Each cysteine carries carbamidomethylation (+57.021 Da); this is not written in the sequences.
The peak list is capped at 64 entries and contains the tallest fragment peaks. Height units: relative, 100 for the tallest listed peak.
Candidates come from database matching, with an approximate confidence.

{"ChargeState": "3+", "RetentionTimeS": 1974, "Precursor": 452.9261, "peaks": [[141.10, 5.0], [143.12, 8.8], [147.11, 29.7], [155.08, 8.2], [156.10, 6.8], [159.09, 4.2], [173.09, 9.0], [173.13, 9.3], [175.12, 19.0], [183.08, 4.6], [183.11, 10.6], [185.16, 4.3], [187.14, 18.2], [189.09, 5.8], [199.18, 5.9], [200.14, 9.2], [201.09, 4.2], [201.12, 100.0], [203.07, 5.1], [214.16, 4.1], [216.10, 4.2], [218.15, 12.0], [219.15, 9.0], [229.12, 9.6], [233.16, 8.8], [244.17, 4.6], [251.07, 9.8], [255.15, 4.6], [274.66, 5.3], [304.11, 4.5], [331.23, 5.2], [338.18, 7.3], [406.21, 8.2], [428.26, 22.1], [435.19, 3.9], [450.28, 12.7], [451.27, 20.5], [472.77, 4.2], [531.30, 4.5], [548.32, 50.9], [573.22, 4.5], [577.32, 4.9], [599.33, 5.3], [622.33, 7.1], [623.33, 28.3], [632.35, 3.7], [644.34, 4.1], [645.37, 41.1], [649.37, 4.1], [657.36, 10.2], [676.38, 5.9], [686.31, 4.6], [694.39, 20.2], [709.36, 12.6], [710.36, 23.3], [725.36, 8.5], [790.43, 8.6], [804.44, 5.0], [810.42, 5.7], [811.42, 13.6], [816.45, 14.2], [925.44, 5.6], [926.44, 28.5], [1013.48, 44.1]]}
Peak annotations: 175.12 y_1 +R, 338.18 y_2 +Y, 451.27 y_3 +I, 548.32 y_4 +P, 274.66 y_4++, 645.37 y_5 +P, 816.45 y_7 +GN, 472.77 y_8++ +K, 201.09 b_2 +EA, 531.30 y_4-NH3, 183.08 b_2-H2O, 694.39 b_7-H2O, 173.09 a_2
Proposed peptide: EALVKGNPPIYR [firm]
Modifications: none; Molecular formula: C62H101N17O17; Theoretical neutral mass: 1355.7561 Da; Error: +0.2 ppm; Share of listed intensity explained: 26%; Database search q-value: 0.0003; Protein's organism: Homo sapiens
Probably mixed in: DIISDTSGDFRK (3+), giving 147.11 y_1, 229.12 b_2, 450.28 y_3, 622.33 y_5, 709.36 y_6, 810.42 y_7, 925.44 y_8

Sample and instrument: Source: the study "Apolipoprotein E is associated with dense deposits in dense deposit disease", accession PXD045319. The sample analysed here came from Homo sapiens. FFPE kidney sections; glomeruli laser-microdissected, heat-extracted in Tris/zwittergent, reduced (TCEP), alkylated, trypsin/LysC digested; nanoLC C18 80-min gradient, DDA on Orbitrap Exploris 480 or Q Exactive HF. Experimental condition: material: laser-microdissected glomeruli (FFPE kidney biopsy); clinical group: C3 glomerulonephritis. The protein sample was treated with trypsin for digestion.